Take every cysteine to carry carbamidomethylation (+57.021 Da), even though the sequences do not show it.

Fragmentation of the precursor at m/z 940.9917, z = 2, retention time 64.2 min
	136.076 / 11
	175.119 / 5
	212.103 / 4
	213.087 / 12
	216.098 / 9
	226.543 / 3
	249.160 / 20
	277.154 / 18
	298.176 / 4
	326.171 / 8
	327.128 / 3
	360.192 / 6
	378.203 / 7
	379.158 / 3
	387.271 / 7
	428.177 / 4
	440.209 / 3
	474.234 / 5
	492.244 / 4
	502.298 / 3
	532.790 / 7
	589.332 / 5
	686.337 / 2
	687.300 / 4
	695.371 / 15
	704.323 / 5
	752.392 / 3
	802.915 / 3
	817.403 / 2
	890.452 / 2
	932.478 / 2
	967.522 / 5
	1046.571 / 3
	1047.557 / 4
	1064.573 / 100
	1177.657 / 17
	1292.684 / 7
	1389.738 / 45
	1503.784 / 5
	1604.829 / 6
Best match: IYTNPDIPSSYKDVIR
Reliability: 99%
Runners-up: none in contention
Modified residues: none | Calculated monoisotopic mass: 1879.9680 Da | Precursor mass error: +0.5 ppm | Intensity explained: 95% | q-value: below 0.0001 | Order not shown by the fragments: I1-Y2, S9-K12, V14-I15
Explained peaks: y1 +R at 175.119 | y3 +VI at 387.271 | y4 +D at 502.298 | y8 at 967.522 | y9 +P at 1064.573 | y9^2 at 532.790 | y10 +I at 1177.657 | y10^2 at 589.332 | y11 +D at 1292.684 | y12 +P at 1389.738 | y12^2 at 695.371 | y13 +N at 1503.784 | y13^2 at 752.392 | y14 +T at 1604.829 | y14^2 at 802.915 | b2 +IY at 277.154 | b3 +T at 378.203 | b4 +N at 492.244 | b6 +PD at 704.323 | b7 +I at 817.403 | y9-H2O at 1046.571 | b3-H2O at 360.192 | b4-H2O at 474.234 | b6-NH3 at 687.300 | a2 at 249.160 | precursor-NH3^2 at 932.478 | int NP at 212.103 | int PD at 213.087 | int TN at 216.098 | int IPS at 298.176 | int PDI at 326.171 | int NPD at 327.128 | int TNPD at 428.177 | imm Y at 136.076

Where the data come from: The material is from Fervidobacterium pennivorans DSM 9078. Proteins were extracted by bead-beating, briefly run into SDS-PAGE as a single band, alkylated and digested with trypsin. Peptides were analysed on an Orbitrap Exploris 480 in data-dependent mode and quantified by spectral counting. Experimental condition: strain: DSM 9078; genome: CP003260. Digestion of the proteins employed trypsin. Measurements were performed with Orbitrap Exploris 480 as the instrument.